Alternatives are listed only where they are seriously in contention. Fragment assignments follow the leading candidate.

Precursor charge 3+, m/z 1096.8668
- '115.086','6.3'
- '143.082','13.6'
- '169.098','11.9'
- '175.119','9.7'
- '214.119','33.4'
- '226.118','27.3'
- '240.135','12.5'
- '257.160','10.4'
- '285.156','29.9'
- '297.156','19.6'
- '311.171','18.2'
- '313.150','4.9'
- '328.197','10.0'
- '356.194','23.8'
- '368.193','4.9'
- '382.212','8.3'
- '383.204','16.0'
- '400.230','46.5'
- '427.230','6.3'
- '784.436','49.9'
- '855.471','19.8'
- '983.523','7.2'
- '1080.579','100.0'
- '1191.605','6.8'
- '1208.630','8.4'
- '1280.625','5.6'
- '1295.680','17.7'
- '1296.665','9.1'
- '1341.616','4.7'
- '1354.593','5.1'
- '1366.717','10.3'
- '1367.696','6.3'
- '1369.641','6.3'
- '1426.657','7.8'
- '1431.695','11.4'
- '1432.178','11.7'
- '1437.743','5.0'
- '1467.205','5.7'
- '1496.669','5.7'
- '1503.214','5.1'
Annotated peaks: 175.12 is y1 | 400.23 is y4 | 784.44 is y8 | 855.47 is y9 | 983.52 is y10 | 1080.58 is y11 | 1208.63 is y12 | 1295.68 is y13 | 1366.72 is y14 | 1437.74 is y15 | 1280.63 is y26²⁺ | 1431.70 is y30²⁺ | 1467.21 is y31²⁺ | 143.08 is b2 | 214.12 is b3 | 285.16 is b4 | 356.19 is b5 | 427.23 is b6 | 1369.64 is b15 | 1426.66 is b16 | 383.20 is y4-NH3 | 1191.61 is y12-NH3 | 115.09 is a2 | 257.16 is a4 | 328.20 is a5 | 169.10 is int. PA | 226.12 is int. QP | 297.16 is int. PQA | 313.15 is int. SQP
Putative peptide: AAAAAAGSGTPREEEGPAGEAAASQPQAPTSVPGAR, probability 99%
Elemental formula: C135H218N44O52; Calculated mass: 3287.5767 Da; Mass error: +0.6 ppm; Neutral mass: 3287.579 Da

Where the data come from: Conditions of this sample: run type: standard. Fragmentation mode: HCD. The peptides are synthetic standards.